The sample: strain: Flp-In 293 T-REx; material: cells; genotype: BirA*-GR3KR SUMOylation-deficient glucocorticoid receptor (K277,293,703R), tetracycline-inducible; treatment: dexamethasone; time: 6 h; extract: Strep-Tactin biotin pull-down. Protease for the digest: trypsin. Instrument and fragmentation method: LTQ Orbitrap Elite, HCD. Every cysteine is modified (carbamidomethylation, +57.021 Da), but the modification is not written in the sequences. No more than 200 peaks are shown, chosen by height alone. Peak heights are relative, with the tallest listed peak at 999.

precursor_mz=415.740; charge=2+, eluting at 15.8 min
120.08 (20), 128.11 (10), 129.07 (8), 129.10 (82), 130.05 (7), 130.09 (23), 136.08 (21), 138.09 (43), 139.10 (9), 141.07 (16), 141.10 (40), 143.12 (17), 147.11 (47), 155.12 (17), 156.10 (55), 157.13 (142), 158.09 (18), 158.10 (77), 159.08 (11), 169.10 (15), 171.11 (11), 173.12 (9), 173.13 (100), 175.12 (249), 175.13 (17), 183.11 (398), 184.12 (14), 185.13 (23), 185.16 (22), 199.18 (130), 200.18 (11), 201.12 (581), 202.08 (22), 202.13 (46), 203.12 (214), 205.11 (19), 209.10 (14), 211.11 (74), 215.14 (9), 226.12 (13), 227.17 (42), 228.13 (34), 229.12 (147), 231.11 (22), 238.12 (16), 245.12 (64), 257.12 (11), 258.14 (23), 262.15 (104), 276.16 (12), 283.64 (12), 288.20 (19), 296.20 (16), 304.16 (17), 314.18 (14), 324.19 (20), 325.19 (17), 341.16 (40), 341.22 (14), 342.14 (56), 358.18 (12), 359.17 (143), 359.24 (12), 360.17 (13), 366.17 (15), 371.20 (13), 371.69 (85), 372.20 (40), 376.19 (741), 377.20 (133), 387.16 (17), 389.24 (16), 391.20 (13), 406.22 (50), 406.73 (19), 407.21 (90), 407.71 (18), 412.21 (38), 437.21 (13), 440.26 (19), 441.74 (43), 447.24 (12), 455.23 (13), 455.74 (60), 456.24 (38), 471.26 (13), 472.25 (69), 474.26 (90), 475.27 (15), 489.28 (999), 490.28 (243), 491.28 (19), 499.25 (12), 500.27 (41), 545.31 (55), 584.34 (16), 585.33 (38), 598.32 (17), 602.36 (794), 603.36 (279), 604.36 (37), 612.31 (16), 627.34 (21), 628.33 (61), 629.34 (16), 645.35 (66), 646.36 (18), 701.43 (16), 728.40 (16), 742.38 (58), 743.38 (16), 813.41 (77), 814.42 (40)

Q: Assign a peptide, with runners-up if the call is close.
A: EVIINSR (99%)

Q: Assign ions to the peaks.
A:
m/z 158.09: y1-NH3
m/z 175.12: y1
m/z 199.18: internal-II-CO
m/z 200.18: internal-II-CO isotope
m/z 201.12: a2
m/z 202.08: internal-NS
m/z 202.13: a2 isotope
m/z 211.11: b2-H2O
m/z 227.17: internal-II
m/z 228.13: internal-IN
m/z 229.12: b2
m/z 245.12: y2-NH3
m/z 262.15: y2
m/z 324.19: b3-H2O
m/z 341.22: internal-IIN
m/z 358.18: y3-H2O
m/z 359.17: y3-NH3
m/z 360.17: y3-NH3 isotope
m/z 376.19: y3
m/z 377.20: y3 isotope
m/z 471.26: y4-H2O
m/z 472.25: y4-NH3
m/z 489.28: y4
m/z 490.28: y4 isotope
m/z 491.28: y4 2nd isotope
m/z 585.33: y5-NH3
m/z 602.36: y5
m/z 603.36: y5 isotope
m/z 604.36: y5 2nd isotope
m/z 701.43: y6

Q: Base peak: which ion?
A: The ion y4 gives the peak at m/z 489.28; it corresponds to the last 4 residues (INSR), charge 1+.